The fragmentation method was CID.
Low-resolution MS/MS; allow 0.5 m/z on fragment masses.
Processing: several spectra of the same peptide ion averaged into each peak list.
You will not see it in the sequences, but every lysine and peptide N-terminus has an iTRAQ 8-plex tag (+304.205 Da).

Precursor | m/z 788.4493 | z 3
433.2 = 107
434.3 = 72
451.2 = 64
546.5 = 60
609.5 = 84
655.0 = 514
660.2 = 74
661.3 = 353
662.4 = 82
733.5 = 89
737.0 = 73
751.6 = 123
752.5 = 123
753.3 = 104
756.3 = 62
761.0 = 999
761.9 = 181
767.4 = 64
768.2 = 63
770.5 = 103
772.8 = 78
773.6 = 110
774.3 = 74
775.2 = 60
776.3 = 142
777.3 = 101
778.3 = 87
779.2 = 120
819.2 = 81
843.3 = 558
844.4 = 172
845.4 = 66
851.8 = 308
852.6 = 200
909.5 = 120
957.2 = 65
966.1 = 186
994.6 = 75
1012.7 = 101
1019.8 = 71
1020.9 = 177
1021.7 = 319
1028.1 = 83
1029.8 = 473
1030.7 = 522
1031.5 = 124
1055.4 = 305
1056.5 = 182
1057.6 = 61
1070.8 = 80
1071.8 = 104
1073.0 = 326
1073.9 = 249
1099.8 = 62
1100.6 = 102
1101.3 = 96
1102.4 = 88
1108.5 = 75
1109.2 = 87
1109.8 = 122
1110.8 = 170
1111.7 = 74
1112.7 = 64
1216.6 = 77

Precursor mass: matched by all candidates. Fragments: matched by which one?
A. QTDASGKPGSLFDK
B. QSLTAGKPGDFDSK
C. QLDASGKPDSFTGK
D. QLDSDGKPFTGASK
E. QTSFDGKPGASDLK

C; QLDASGKPDSFTGK. Looking at matched b and y ions, we get 5 for A, 5 for B, 16 for C, 10 for D and 6 for E.

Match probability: 0.99
Fragment matches: 451.2 is y1+, 609.5 is y3+, 756.3 is y4+, 843.3 is y5+, 1055.4 is y7+, 772.8 is y9++, 851.8 is y11++, 909.5 is y12++, 966.1 is y13++, 661.3 is b3+, 819.2 is b5+, 655.0 is b7++, 761.0 is b9++, 433.2 is b1+ or y1-H2O+, 662.4 is b3+ 13C, 844.4 is y5+ 13C, 1056.5 is y7+ 13C